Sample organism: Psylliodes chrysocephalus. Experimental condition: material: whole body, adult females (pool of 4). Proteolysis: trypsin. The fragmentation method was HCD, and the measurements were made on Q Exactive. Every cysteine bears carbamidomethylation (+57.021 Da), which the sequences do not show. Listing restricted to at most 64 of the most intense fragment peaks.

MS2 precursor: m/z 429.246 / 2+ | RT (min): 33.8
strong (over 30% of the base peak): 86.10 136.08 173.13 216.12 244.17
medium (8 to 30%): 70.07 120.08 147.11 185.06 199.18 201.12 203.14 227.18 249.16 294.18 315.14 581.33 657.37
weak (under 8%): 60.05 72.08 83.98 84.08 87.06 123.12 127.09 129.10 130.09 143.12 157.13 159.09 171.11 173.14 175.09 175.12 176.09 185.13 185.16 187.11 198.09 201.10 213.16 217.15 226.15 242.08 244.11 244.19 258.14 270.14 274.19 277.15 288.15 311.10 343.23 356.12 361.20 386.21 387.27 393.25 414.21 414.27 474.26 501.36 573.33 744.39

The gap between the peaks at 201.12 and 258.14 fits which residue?
Observed difference: 57.02. Matching residue: glycine (G). Residue mass: 57.02.

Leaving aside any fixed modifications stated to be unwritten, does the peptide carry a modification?
Nope.

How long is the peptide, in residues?
Length: 8 residues.

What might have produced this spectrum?
#1 SLGWAVPK | 0.99

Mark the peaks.
86.10 [L/I immonium] | 173.13 [a2] | 244.17 [y2] | 201.12 [b2] | 315.14 [GWA internal] | 657.37 [y6] | 70.07 [P immonium] | 147.11 [y1] | 129.10 [y1-H2O] | 72.08 [V immonium] | 244.11 [GW internal] | 84.08 [K-NH3 immonium] | 159.09 [W immonium] | 226.15 [y2-H2O] | 143.12 [LG-CO internal] | 414.27 [y4] | 130.09 [y1-NH3] | 171.11 [LG internal] | 343.23 [y3] | 258.14 [b3] | 414.21 [GWAV internal] | 60.05 [a1]

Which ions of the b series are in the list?
b2 and b3.

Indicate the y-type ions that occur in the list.
y1, y2, y3, y4 and y6.